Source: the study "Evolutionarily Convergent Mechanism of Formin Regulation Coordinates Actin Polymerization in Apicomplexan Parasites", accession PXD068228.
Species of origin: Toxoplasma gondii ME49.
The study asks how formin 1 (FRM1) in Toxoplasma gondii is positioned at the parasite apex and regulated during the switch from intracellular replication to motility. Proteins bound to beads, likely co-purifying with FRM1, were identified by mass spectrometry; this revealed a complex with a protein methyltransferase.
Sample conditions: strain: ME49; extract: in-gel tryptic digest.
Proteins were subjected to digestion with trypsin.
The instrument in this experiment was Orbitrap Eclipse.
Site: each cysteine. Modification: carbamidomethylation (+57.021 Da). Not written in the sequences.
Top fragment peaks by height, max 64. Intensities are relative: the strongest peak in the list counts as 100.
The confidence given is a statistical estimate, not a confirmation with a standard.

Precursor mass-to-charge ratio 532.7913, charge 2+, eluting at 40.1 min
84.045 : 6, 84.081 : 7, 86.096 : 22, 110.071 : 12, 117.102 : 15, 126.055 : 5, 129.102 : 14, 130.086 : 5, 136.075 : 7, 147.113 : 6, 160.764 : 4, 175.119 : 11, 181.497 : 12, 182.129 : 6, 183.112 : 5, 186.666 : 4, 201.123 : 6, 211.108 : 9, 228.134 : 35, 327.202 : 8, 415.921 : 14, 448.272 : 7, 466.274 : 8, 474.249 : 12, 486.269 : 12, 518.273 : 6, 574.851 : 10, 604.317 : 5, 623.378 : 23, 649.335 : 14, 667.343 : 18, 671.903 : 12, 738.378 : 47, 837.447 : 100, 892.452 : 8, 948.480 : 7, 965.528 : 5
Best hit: VQVASELYR
Match confidence: secure
Also possible: n/a
Modified residues: none
Formula: C47H77N13O15
Theoretical neutral mass: 1063.5662 Da
Mass error: +1.7 ppm
Intensity explained: 58%
Precursor neutral mass: 1063.568 Da
Fragment annotation:
84.045	E-H2O immonium
86.096	L/I immonium
136.075	Y immonium
175.119	y1
211.108	b2-NH3
228.134	b2
327.202	b3
474.249	y8-H2O²⁺
649.335	y5-H2O
667.343	y5
738.378	y6
837.447	y7
948.480	y8-NH3